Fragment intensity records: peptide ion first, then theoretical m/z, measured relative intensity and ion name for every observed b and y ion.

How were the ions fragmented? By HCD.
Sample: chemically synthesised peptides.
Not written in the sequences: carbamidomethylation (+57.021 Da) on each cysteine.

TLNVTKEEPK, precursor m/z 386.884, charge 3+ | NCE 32
> 244.17 100 "y(2)"
> 731.39 68 "y(6)"
> 147.11 23 "y(1)"
> 502.25 22 "y(4)"
> 630.35 21 "y(5)"
> 472.76 16 "y(8)^2"
> 215.14 15 "b(2)"
> 366.20 13 "y(6)^2"
> 415.73 12 "y(7)^2"
> 830.46 12 "y(7)"
> 529.30 8 "b(5)"
> 373.21 7 "y(3)"
> 329.18 5 "b(3)"
> 944.50 5 "y(8)"
> 315.68 3 "y(5)^2"
> 428.25 3 "b(4)"

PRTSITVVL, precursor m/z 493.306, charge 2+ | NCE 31
> 755.44 100 "b(7)"
> 656.37 37 "b(6)"
> 231.17 22 "y(2)"
> 854.51 20 "b(8)"
> 132.10 16 "y(1)"
> 328.69 6 "b(6)^2"
> 555.32 6 "b(5)"
> 378.22 3 "b(7)^2"
> 254.16 2 "b(2)"
> 442.24 2 "b(4)"

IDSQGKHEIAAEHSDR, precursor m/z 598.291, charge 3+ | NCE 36
> 785.35 100 "y(7)"
> 898.44 61 "y(8)"
> 714.32 50 "y(6)"
> 782.88 48 "y(14)^2"
> 514.24 47 "y(4)"
> 840.39 45 "y(15)^2"
> 175.12 44 "y(1)"
> 1164.54 42 "y(10)"
> 582.77 39 "y(10)^2"
> 229.12 37 "b(2)"
> 1027.48 37 "y(9)"
> 643.28 35 "y(5)"
> 895.43 19 "b(8)"
> 377.18 17 "y(3)"
> 675.33 16 "y(12)^2"
> 257.62 13 "y(4)^2"

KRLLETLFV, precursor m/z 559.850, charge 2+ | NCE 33
> 854.55 100 "b(7)"
> 265.15 69 "y(2)"
> 741.46 28 "b(6)"
> 1001.61 23 "b(8)"
> 640.41 22 "b(5)"
> 427.78 20 "b(7)^2"
> 118.09 12 "y(1)"
> 501.31 11 "b(8)^2"
> 371.23 10 "b(6)^2"
> 511.37 6 "b(4)"
> 285.20 2 "b(2)"
> 398.29 2 "b(3)"
> 320.71 1 "b(5)^2"

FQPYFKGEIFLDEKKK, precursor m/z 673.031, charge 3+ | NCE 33
> 276.13 100 "b(2)"
> 871.48 96 "y(14)^2"
> 1206.67 39 "y(10)"
> 275.21 32 "y(2)"
> 741.42 26 "y(12)^2"
> 532.35 25 "y(4)"
> 907.52 24 "y(7)"
> 647.37 23 "y(5)"
> 760.46 20 "y(6)"
> 147.11 19 "y(1)"
> 403.30 19 "y(3)"
> 822.95 14 "y(13)^2"
> 575.33 12 "y(9)^2"
> 667.89 12 "y(11)^2"
> 1334.77 12 "y(11)"
> 1020.61 10 "y(8)"
> 1481.84 10 "y(12)"
> 1149.65 6 "y(9)"
> 380.73 4 "y(6)^2"
> 454.27 4 "y(7)^2"
> 510.81 3 "y(8)^2"
> 603.84 3 "y(10)^2"
> 997.48 2 "b(8)"
> 324.19 1 "y(5)^2"
> 1370.71 1 "b(11)"
> 1644.90 1 "y(13)"

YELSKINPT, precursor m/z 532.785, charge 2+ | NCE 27
> 293.11 100 "b(2)"
> 217.12 51 "y(2)"
> 772.46 48 "y(7)"
> 659.37 19 "y(6)"
> 848.45 10 "b(7)"
> 901.50 8 "y(8)"
> 331.16 7 "y(3)"
> 406.20 6 "b(3)"
> 572.34 5 "y(5)"
> 386.73 2 "y(7)^2"
> 424.73 2 "b(7)^2"
> 473.26 2 "b(8)^2"
> 493.23 2 "b(4)"
> 734.41 2 "b(6)"
> 444.25 1 "y(4)"